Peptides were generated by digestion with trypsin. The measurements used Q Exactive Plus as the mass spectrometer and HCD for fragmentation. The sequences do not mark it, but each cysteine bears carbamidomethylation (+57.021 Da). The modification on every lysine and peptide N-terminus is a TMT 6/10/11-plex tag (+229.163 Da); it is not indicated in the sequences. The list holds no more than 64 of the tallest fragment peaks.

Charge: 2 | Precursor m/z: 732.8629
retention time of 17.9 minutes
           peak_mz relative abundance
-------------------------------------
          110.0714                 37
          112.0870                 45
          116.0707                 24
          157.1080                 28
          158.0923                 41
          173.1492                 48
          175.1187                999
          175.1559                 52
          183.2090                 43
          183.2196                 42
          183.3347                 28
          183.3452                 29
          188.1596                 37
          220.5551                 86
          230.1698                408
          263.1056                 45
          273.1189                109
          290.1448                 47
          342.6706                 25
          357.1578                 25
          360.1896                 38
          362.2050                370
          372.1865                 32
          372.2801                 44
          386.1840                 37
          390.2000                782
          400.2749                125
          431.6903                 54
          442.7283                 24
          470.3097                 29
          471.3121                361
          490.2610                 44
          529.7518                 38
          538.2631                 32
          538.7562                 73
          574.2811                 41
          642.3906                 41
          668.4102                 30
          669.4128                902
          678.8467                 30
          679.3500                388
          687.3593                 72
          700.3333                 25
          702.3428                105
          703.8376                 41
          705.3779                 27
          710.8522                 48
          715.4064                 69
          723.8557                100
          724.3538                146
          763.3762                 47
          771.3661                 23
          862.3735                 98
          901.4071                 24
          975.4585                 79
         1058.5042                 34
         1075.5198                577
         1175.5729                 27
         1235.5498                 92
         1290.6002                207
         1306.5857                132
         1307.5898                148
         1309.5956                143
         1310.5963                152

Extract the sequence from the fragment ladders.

Precursor m/z 732.8629 at 2+ works out to 1463.711 Da neutral mass.

y series read C-terminus first; origin at water plus a proton (19.018):
y1 175.1187: +156.1009 = R
y2 290.1448: +115.0261 = D
y4 490.2610: +200.1162 = possibly L/I + S, or T + V
y6 763.3762: +273.1152 = possibly C(+57.02) + L/I, or S + W
y 1075.5198: +312.1436 = a stretch of undetermined residues
From the final y ion to the whole peptide (MH+): 389.20 = C(+57.02) with the terminal +229.16

For the b series, read from the N-terminus and start from a proton (1.007):
b1 390.2000: +389.1927 = C(+57.02) with the terminal +229.16
b3 574.2811: +184.0811 = possibly P + S
b4 702.3428: +128.0617 = Q
b5 862.3735: +160.0307 = C(+57.02)
b6 975.4585: +113.0850 = L/I
b8 1175.5729: +200.1144 = possibly L/I + S, or T + V
b9 1290.6002: +115.0273 = D
Delta (MH+ - H2O - last b): 156.11 = R

From these steps alone: C[gap 184.0811]QCL[gap 200.1144]DR. L stands for leucine or isoleucine, which have the same mass.

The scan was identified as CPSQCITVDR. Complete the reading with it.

Gap 184.0811 -> PS (184.085)
Gap 200.1144 -> TV (200.116)
Its calculated mass is 1463.706 Da, and the precursor gives 1463.711.

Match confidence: secure
Ions assigned:
* 175.1187 = y(1)
* 290.1448 = y(2)
* 490.2610 = y(4)
* 763.3762 = y(6)
* 1075.5198 = y(9)
* 538.2631 = y(9)++
* 390.2000 = b(1)
* 574.2811 = b(3)
* 702.3428 = b(4)
* 862.3735 = b(5)
* 975.4585 = b(6)
* 1175.5729 = b(8)
* 1290.6002 = b(9)
* 157.1080 = y(1)-H2O
* 158.0923 = y(1)-NH3
* 273.1189 = y(2)-NH3
* 372.1865 = y(3)-NH3
* 529.7518 = y(9)-NH3++
* 1058.5042 = b(7)-H2O
* 362.2050 = a(1)
* 723.8557 = prec-H2O++
* 112.0870 = immonium R-NH3
* 230.1698 = whole tag
* 724.3538 = prec-H2O++ 13C